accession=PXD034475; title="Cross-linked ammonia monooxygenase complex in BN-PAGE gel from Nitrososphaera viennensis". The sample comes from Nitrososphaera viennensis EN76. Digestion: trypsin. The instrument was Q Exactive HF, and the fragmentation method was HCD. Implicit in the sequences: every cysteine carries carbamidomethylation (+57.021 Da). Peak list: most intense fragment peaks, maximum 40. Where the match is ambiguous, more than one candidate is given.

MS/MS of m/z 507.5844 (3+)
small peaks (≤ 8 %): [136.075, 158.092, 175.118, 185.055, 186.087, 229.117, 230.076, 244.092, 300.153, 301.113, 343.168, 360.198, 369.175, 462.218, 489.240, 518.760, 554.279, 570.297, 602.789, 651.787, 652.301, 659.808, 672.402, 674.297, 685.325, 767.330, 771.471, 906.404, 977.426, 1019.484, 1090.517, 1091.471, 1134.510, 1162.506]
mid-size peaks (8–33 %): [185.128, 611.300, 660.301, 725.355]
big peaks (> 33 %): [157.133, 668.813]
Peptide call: AIDNALRDYENAR - confident
Mods: none; Chemical formula: C63H101N21O23; Theoretical neutral mass: 1519.7379 Da; Share of listed intensity explained: 93%; Backbone bonds with an ion: 11 of 12
Peaks accounted for: 175.12 [y1], 360.20 [y3], 489.24 [y4], 652.30 [y5], 767.33 [y6], 462.22 [y7(2+)], 518.76 [y8(2+)], 554.28 [y9(2+)], 611.30 [y10(2+)], 668.81 [y11(2+)], 725.36 [y12(2+)], 185.13 [b2], 300.15 [b3], 158.09 [y1-NH3], 343.17 [y3-NH3], 906.40 [y7-NH3], 1019.48 [y8-NH3], 1090.52 [y9-NH3], 602.79 [y10-NH3(2+)], 659.81 [y11-H2O(2+)], 660.30 [y11-NH3(2+)], 157.13 [a2], 186.09 [internal-NA], 229.12 [internal-ID], 230.08 [internal-DN], 244.09 [internal-EN], 301.11 [internal-DNA], 136.08 [Y immonium]